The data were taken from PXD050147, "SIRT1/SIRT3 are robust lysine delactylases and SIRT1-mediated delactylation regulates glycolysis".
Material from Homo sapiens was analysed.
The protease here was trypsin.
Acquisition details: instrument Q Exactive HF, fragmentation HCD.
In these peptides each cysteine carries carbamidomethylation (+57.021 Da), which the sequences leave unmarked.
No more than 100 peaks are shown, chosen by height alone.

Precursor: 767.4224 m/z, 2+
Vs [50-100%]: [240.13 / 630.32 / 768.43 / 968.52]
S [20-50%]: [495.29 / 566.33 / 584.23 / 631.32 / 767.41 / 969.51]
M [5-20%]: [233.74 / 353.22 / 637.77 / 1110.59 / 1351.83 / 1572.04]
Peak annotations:
y8	630.32
y11 +PAK(ac)	968.52
y13 +AA	1110.59
b3 +PAA	240.13
b4 +L	353.22
b6 +AA	495.29
b7 +A	566.33
Proposed sequence: PAALAAAPAK(ac)PGGAGGSK
Confidence in the match: 90%
Next best: nothing close
Mods: acetylation on K10
Monoisotopic mass: 1532.8311 Da
Matched intensity: 58%
Bonds covered: 6 of 17
Source protein: Cullin-4A (CUL4A, Q13619)
Location: 24-41
Species: Homo sapiens
Observed mass: 1532.830 Da